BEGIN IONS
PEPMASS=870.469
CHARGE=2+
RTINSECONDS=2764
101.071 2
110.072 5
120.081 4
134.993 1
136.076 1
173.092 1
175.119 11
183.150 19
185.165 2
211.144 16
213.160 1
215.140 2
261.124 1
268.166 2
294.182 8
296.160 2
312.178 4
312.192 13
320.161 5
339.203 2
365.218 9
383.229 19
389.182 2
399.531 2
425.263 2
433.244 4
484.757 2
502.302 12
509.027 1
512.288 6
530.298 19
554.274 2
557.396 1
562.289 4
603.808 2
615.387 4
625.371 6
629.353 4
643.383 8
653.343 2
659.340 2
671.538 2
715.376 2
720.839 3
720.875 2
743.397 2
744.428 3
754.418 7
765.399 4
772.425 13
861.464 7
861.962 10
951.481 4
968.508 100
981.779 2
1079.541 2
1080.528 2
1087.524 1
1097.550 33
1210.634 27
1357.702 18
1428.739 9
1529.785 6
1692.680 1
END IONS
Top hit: PLTAFLEPQNGFLHR
How sure: very high, 99%
Mods: none; Calculated monoisotopic mass: 1738.9155 Da; Share of listed intensity explained: 89%; Bond coverage: 11 of 14; Protein: Ras-responsive element-binding protein 1 (RREB1, Q92766); Species: Homo sapiens; Observed mass: 1738.923 Da; Residues the ladder does not order: P1-L2, P8-Q9, G11-F12
Interpreted peaks: 968.508: y8, 1097.550: y9, 1210.634: y10, 383.229: b4, 183.150: a2, 530.298: b5, 1357.702: y11, 211.144: b2, 312.192: b3, 772.425: b7, 502.302: a5, 175.119: y1, 861.962: parent-H2O++ isotope, 365.218: b4-H2O, 643.383: b6, 294.182: b3-H2O, 754.418: b7-H2O, 861.464: parent-H2O++, 1529.785: y13, 512.288: b5-H2O, 625.371: b6-H2O, 110.072: H immonium, 320.161: internal TAF, 120.081: F immonium, 951.481: y8-NH3, 629.353: y5, 312.178: y2, 615.387: a6, 765.399: y13++, 433.244: internal LTAF, 744.428: a7, 743.397: y6, 1079.541: y9-H2O, 484.757: y8++, 1080.528: y9-NH3, 101.071: Q immonium, 425.263: y3, 215.140: internal LT, 173.092: internal TA

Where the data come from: The sample originates from Homo sapiens. Sample conditions: strain: U2OS; material: cells; method: Q Exactive HF; fraction: F6. Enzymatic digestion was performed using trypsin. Dissociation method: HCD.